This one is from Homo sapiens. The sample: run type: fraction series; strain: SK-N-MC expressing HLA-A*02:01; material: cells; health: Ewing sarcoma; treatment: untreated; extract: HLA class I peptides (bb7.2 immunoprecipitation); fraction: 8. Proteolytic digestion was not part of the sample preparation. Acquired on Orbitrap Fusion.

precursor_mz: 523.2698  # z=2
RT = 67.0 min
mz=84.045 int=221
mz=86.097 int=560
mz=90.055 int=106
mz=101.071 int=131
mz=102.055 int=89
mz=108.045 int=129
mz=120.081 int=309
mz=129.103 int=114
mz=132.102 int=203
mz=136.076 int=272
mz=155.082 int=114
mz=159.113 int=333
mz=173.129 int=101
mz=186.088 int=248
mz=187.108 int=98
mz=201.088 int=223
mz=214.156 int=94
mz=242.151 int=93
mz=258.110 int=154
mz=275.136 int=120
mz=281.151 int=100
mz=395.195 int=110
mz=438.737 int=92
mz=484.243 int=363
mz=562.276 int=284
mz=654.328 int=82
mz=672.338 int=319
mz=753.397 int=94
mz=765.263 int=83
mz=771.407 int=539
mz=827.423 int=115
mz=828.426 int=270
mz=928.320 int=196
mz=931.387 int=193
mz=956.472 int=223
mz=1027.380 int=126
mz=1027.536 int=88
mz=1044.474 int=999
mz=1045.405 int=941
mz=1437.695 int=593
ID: QIFGPEVGQA 99%
Chemical formula: C47H72N12O15; Source protein: Kinesin-like protein KIF20A (KIF20A, O95235); Residues: 125-134; Taxon: Homo sapiens; Measured neutral mass: 1044.525 Da
Peak identities: 86.10 = imm L/I | 771.41 = b7+ | 672.34 = b6+ | 120.08 = imm F | 828.43 = b8+ | 201.09 = y2-NH3+ | 84.05 = imm E-H2O | 258.11 = y3-NH3+ | 101.07 = a1+ | 275.14 = y3+ | 90.06 = y1+ | 214.16 = a2+ | 753.40 = b7-H2O+ | 242.15 = b2+ | 102.06 = imm E | 654.33 = b6-H2O+